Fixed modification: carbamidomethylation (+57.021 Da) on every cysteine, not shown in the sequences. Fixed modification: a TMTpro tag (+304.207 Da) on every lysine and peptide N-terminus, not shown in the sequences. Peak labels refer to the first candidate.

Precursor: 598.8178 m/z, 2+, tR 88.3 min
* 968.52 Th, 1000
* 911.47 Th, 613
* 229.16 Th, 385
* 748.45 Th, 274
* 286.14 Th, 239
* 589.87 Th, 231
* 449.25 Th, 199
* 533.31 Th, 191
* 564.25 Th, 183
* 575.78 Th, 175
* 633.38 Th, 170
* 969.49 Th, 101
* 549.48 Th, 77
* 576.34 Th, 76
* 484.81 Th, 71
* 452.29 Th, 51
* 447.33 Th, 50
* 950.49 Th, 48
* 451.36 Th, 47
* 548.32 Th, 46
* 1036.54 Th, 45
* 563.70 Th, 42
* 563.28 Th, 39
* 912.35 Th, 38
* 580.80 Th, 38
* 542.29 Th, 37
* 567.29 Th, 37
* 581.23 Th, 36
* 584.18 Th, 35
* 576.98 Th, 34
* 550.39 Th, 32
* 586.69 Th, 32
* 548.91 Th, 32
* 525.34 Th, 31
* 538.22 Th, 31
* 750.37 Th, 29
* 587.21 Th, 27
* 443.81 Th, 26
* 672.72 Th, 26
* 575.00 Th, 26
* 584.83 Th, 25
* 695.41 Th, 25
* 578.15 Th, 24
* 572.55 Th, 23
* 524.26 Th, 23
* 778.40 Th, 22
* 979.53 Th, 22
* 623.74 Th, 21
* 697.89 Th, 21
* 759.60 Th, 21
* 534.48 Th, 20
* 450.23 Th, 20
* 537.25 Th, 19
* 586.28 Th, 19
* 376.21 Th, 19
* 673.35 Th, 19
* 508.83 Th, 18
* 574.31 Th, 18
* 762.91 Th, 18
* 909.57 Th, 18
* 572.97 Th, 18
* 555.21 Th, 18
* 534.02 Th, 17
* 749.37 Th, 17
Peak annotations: 229.16 y2 +PL, 286.14 y3 +G, 449.25 y4 +Y, 564.25 y5 +D, 750.37 y6 +W, 447.33 b2 +AA, 633.38 b3 +W, 748.45 b4 +D, 911.47 b5 +Y, 968.52 b6 +G, 950.49 b6-H2O, 589.87 precursor-H2O²⁺, 450.23 y4 iso1, 749.37 b4 iso1, 912.35 b5 iso1, 969.49 b6 iso1
Call: AAWDYGPL
How sure: 99%
Next best: nothing close
Modified residues: only the fixed ones
Elemental formula: C51[13C]7H82N10[15N]2O15
Mass error: +1.0 ppm
Matched intensity: 67%
Backbone bonds with an ion: 5 of 7
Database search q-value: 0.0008
Measured neutral mass: 1195.621 Da
Termini: one end was not made by the enzyme

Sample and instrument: Sample species: Streptomyces formicae. Experimental condition: material: whole-cell biomass; medium: SFM agar; time: 5 days growth. Peptides were produced with trypsin as the protease. Spectra were acquired by CID fragmentation; the instrument was Orbitrap Eclipse. Fragments were measured at unit resolution, so match them within 0.5 m/z.